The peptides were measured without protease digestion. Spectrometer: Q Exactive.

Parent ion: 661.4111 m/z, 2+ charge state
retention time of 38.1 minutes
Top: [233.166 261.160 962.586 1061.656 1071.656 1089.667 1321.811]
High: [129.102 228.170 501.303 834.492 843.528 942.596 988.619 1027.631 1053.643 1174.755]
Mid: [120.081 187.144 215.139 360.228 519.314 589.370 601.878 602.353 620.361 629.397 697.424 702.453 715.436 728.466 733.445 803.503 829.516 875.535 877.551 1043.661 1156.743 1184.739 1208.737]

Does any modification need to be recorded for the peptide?
No, none to report.

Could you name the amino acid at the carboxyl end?
Threonine, written T.

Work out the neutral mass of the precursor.
A neutral mass of 1320.808 Da follows from (m/z − 1.00728) × 2.

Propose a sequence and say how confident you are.
IFVKTLTGKTIT (secure)

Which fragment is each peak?
120.081 -> imm. F, 215.139 -> y2-H2O, 228.170 -> int(VK), 233.166 -> a2, 261.160 -> b2, 360.228 -> b3, 501.303 -> y5-H2O, 519.314 -> y5, 589.370 -> b5, 601.878 -> b11²⁺, 602.353 -> y6-H2O, 620.361 -> y6, 702.453 -> b6, 715.436 -> y7-H2O, 733.445 -> y7, 803.503 -> b7, 834.492 -> y8, 962.586 -> y9, 988.619 -> b9, 1061.656 -> y10, 1071.656 -> b10-H2O, 1089.667 -> b10, 1184.739 -> b11-H2O, 1321.811 -> parent

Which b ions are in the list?
b2, b3, b5, b6, b7, b9, b10 and b11.

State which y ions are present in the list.
y5, y6, y7, y8, y9 and y10.

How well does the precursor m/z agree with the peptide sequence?
Using the theoretical m/z of 661.4081, one obtains an error of +4.5 ppm.

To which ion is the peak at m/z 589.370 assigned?
m/z: 589.370 | Ion: b5 | Description: the first 5 residues (IFVKT), charge 1+